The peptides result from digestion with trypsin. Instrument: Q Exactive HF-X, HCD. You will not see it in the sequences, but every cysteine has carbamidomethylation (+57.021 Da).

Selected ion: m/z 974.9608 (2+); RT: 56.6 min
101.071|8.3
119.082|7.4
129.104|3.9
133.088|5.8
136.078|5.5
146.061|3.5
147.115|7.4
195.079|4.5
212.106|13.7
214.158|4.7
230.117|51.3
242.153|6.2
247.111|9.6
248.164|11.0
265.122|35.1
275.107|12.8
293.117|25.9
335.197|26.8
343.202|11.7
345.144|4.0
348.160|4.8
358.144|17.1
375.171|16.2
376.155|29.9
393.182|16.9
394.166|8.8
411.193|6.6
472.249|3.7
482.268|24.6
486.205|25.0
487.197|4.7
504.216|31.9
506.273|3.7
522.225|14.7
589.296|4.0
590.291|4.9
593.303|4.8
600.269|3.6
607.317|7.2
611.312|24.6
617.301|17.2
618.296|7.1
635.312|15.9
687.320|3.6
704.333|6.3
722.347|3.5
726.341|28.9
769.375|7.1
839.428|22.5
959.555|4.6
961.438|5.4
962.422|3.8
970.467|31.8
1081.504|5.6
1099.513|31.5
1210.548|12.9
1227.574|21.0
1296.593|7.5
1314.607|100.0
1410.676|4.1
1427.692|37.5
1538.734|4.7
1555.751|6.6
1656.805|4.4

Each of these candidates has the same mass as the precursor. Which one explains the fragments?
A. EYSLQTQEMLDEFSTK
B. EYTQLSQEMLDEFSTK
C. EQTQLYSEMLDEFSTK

Choose B, EYTQLSQEMLDEFSTK.

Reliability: 0.99
Peak identities: y11 (1314.607), TQ internal (230.117), y12 (1427.692), a2 (265.122), b4-H2O (504.216), y8 (970.467), y9 (1099.513), b3-H2O (376.155), y6 (726.341), y3 (335.197), b2 (293.117), y5 (611.312), y4 (482.268), y7 (839.428), y10 (1227.574), b5-H2O (617.301), YTQ internal (393.182), YTQ-H2O internal (375.171), b5 (635.312), b4 (522.225), TQ-H2O internal (212.106), y10-NH3 (1210.548), b2-H2O (275.107), TQL internal (343.202), y2 (248.164), b3 (394.166), imm(Q) (101.071), y11-H2O (1296.593), y1 (147.115), a5 (607.317), y13-H2O²⁺ (769.375), y13 (1555.751), b6-H2O (704.333), QL internal (242.153), y9-H2O (1081.504), imm(Y) (136.078), b8-H2O (961.438), y5-H2O (593.303), QL-CO internal (214.158), y13-NH3 (1538.734), y14 (1656.805), y12-NH3 (1410.676), SQE internal (345.144), y1-H2O (129.104), b8-NH3 (962.422), b6 (722.347)